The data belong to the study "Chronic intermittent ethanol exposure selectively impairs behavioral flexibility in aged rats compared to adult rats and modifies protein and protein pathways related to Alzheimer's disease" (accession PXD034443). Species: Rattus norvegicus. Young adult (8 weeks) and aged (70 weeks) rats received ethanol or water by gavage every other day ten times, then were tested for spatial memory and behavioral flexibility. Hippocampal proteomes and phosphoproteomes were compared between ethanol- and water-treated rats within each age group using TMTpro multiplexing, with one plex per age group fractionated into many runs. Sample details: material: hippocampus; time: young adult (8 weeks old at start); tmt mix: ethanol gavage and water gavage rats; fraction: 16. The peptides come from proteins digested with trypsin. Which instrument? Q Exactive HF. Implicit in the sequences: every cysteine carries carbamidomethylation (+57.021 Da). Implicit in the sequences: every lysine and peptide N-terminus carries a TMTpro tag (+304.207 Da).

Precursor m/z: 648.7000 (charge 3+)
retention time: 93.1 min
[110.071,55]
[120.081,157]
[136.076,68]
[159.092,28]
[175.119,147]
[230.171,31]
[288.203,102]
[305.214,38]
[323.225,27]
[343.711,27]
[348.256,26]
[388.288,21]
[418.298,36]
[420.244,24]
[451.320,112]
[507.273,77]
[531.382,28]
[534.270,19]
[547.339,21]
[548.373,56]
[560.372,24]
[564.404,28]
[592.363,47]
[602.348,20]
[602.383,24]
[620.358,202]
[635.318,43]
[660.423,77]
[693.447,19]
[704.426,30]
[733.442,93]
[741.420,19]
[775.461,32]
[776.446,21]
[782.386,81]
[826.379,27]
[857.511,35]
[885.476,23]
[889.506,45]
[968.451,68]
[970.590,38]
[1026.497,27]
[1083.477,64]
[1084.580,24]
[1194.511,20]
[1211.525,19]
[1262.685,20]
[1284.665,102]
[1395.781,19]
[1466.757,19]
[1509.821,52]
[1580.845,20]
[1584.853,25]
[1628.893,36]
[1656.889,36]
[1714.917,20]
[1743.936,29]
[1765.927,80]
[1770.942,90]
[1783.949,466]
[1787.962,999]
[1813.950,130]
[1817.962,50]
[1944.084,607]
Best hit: LLELQSIGTNNFLR with a sodium ion in place of a proton (+21.982 Da) (unlocalised) 0.40
Precursor neutral mass: 1943.078 Da
Assignments: 175.119 y1, 288.203 y2, 1262.685 y11, 418.298 b1, 531.382 b2, 1395.781 b10, 1509.821 b11, 1656.889 b12, 1628.893 a12, 1944.084 precursor, 120.081 imm(F), 305.214 intact tag